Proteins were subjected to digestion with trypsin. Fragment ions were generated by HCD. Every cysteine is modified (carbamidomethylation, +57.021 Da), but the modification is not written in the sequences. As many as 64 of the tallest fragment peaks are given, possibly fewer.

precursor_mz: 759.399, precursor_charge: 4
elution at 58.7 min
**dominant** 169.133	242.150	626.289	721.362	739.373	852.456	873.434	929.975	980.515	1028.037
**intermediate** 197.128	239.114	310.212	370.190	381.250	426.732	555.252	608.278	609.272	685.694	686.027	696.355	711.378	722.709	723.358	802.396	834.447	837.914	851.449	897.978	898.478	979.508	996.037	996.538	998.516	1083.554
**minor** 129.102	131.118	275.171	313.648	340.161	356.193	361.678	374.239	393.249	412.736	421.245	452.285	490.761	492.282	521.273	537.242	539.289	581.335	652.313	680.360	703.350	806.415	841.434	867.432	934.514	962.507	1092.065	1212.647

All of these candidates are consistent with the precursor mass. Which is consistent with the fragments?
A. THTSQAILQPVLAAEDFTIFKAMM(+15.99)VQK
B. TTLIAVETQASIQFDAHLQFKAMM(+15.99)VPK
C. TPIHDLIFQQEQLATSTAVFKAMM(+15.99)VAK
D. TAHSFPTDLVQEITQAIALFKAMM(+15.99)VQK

Candidate A: THTSQAILQPVLAAEDFTIFKAMM(+15.99)VQK. How many b and y ions does each candidate match? 29 for A, 0 for B, 2 for C and 8 for D.

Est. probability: 95%
Assignments:
129.102: y_1-H2O
169.133: internal PV-CO
197.128: internal PV
239.114: b_2
242.150: internal LQ
275.171: y_2
310.212: internal PVL
313.648: b_6++
340.161: b_3
361.678: b_7-NH3++
370.190: b_7++
374.239: y_3
381.250: internal PVLA
426.732: b_8++
452.285: internal ILQP
490.761: b_9++
521.273: y_4
537.242: b_5-H2O
539.289: b_10++
555.252: b_5
608.278: b_6-H2O
626.289: b_6
652.313: y_5
680.360: y_11++
685.694: y_18+++
686.027: y_18+++ isotope
711.378: a_7
721.362: b_7-H2O
723.358: y_6
739.373: b_7
802.396: y_13++
834.447: b_8-H2O
837.914: y_14++
841.434: y_15-CH4SO++
851.449: y_7
852.456: b_8
873.434: y_15++
897.978: y_16-CH4SO++
898.478: y_16-CH4SO++ isotope
929.975: y_16++
934.514: y_8-CH4SO
979.508: y_17++
980.515: b_9
996.037: y_18-CH4SO++
996.538: y_18-CH4SO++ isotope
998.516: y_8
1028.037: y_18++
1092.065: y_19++
1212.647: y_10